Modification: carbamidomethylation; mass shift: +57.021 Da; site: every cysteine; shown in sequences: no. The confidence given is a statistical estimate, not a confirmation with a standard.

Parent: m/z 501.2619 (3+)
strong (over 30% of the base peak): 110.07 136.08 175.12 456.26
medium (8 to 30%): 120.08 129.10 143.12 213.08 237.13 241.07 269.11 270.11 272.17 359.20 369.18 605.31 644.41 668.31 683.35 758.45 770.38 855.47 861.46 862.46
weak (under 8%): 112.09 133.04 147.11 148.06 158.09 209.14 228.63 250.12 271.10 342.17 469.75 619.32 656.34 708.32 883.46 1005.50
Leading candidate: RPSVSENLYPPSR, 0.99
Modified residues: none; Chemical formula: C65H104N20O21; Theoretical neutral mass: 1500.7685 Da; Precursor mass error: -3.1 ppm; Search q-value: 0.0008; Protein: Coiled-coil domain-containing protein 80 (CCDC80, Q76M96); Position in protein: 407-419
Annotated peaks: 175.12 -> y1; 359.20 -> y3; 456.26 -> y4; 228.63 -> y4(2+); 619.32 -> y5; 656.34 -> b6; 770.38 -> b7; 883.46 -> b8; 158.09 -> y1-17; 342.17 -> y3-17; 237.13 -> b2-17; 855.47 -> a8; 112.09 -> Imm-R-17; 136.08 -> Imm-Y

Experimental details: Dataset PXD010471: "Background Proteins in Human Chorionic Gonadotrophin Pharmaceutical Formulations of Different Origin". The specimen is from Homo sapiens. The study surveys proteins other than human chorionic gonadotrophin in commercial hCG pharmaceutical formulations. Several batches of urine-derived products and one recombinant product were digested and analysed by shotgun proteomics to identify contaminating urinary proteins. Proteolysis was carried out with trypsin. Instrument: Q Exactive; fragmentation: HCD.